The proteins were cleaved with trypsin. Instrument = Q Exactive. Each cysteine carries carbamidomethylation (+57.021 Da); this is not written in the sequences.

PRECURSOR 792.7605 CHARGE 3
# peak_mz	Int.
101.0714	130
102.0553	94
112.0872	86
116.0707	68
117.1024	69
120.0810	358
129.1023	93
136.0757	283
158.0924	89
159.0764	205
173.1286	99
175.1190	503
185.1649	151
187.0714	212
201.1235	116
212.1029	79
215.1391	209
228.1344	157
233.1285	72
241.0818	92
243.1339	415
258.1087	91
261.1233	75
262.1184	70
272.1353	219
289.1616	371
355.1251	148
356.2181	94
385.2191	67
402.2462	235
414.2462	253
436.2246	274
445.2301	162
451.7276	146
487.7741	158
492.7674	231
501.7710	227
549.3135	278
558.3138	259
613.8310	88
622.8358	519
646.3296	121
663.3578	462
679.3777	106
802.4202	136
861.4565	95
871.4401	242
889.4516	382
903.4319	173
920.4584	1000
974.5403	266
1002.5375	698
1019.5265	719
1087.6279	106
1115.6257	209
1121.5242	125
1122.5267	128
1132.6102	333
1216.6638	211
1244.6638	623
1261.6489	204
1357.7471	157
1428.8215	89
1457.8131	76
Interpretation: ASVRPYQSLLELVQENFLNR
P(correct): 0.99
Chemical formula: C106H170N30O32 | Theoretical neutral mass: 2375.2597 Da | Mass error: -0.0 ppm | Intensity explained: 90% | Observed mass: 2375.260 Da
Assignments: 175.1190 = y1 +R, 289.1616 = y2 +N, 402.2462 = y3 +L, 549.3135 = y4 +F, 663.3578 = y5 +N, 920.4584 = y7 +QE, 1019.5265 = y8 +V, 1132.6102 = y9 +L, 1261.6489 = y10 +E, 159.0764 = b2 +AS, 414.2462 = b4 +VR, 802.4202 = b7 +PYQ, 889.4516 = b8 +S, 445.2301 = b8 2+, 1002.5375 = b9 +L, 501.7710 = b9 2+, 1115.6257 = b10 +L, 558.3138 = b10 2+, 1244.6638 = b11 +E, 622.8358 = b11 2+, 1357.7471 = b12 +L, 679.3777 = b12 2+, 158.0924 = y1-NH3, 272.1353 = y2-NH3, 385.2191 = y3-NH3, 646.3296 = y5-NH3, 903.4319 = y7-NH3, 451.7276 = y7-H2O 2+, 871.4401 = b8-H2O, 436.2246 = b8-H2O 2+, 492.7674 = b9-H2O 2+, 613.8310 = b11-H2O 2+, 861.4565 = a8, 974.5403 = a9, 1087.6279 = a10, 1216.6638 = a11, 173.1286 = int SL-CO, 201.1235 = int SL, 215.1391 = int LE-CO, 228.1344 = int VQ, 233.1285 = int PY-CO, 243.1339 = int LE, 258.1087 = int QE, 261.1233 = int PY, 262.1184 = int NF, 356.2181 = int LLE, 101.0714 = immonium Q, 102.0553 = immonium E, 112.0872 = immonium R-NH3, 120.0810 = immonium F, 136.0757 = immonium Y